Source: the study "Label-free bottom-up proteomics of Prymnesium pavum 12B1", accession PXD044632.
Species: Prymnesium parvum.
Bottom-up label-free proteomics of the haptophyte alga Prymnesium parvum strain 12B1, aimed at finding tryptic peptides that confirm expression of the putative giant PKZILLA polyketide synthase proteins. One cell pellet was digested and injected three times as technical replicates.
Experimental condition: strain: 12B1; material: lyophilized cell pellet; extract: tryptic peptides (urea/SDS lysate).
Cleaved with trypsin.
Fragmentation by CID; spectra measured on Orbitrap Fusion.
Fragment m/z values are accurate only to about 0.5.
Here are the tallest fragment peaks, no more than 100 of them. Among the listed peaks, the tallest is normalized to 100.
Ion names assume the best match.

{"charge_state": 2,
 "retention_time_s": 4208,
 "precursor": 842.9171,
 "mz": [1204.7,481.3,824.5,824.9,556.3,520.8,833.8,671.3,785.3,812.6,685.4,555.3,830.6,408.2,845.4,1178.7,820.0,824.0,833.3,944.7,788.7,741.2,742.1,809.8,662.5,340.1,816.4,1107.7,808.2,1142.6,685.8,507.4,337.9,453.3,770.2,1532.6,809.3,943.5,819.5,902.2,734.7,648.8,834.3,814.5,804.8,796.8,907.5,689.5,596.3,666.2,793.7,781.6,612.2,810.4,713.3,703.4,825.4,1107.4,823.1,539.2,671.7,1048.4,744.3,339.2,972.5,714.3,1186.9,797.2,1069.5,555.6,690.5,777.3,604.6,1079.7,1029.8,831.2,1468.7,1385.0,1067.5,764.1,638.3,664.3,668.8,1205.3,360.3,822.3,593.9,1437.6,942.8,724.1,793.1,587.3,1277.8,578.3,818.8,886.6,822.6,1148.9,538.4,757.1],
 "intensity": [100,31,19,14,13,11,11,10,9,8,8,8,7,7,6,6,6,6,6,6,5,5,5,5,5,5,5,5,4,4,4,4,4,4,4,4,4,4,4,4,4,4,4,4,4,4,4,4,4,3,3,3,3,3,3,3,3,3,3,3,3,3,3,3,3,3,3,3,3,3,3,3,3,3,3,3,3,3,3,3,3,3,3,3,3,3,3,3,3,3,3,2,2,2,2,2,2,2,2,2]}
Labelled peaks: {"408.2": "y3", "507.4": "y4", "1107.7": "y9", "1204.7": "y10", "671.3": "y11++", "785.3": "y13++", "481.3": "b4", "578.3": "b5", "741.2": "b6", "1178.7": "b10", "1277.8": "b11", "1437.6": "b12", "453.3": "a4", "812.6": "a7", "833.8": "precursor-H2O++"}
Potential peptides:
1) DEVHPYVPIQVC(+57.02)TK - 0.99
PTMs: carbamidomethylation on C12
Elemental formula: C75H117N19O23S
Error: -5.6 ppm
Matched intensity: 37%
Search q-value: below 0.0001
Protein match: cellulose 1,4-beta-cellobiosidase (non-reducing end) (AB1Y20_001061, A0AB34K770)
Residues: 24-37
Protein's organism: Prymnesium parvum
Order not shown by the fragments: E2-V3, V7-Q10, T13-K14